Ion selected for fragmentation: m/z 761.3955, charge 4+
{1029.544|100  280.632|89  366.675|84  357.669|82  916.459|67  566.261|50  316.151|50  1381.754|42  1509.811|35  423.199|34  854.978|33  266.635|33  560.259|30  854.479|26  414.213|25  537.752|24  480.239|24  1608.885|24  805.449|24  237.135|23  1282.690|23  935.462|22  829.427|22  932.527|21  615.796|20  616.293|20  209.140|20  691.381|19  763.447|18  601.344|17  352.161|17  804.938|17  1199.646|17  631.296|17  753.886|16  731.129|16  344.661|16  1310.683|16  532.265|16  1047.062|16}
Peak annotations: a2 209.140 | b2 237.135 | b5 2+ 280.632 | b6 2+ 316.151 | b3 352.161 | b7 2+ 357.669 | b8 2+ 414.213 | b4 423.199 | a5 532.265 | b5 560.259 | b6 631.296 | y25 2+ 1310.683
Candidate: HVDAHAT(-h2o)LSDGVVVQVM(ox)GLLSNSGQPERK
Reliability: outside chance, 20%
Not ruled out: HVDAHATLSD(-h2o)GVVVQVM(ox)GLLSNSGQPERK [outside chance, 10%]; none of these [favoured, 70%]
Too few site-determining ions to place the modification firmly.
Observed mass: 3041.553 Da

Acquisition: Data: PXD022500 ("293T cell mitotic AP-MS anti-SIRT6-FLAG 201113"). The sample comes from Homo sapiens. Sample details: strain: HEK293T; material: cells; treatment: paclitaxel (mitotic arrest); time: mitosis; medium: DMEM with 10% fetal bovine serum; extract: anti-FLAG immunoprecipitation, in-gel digest. Proteolytic enzyme: trypsin. Which instrument and fragmentation? Q Exactive HF and HCD.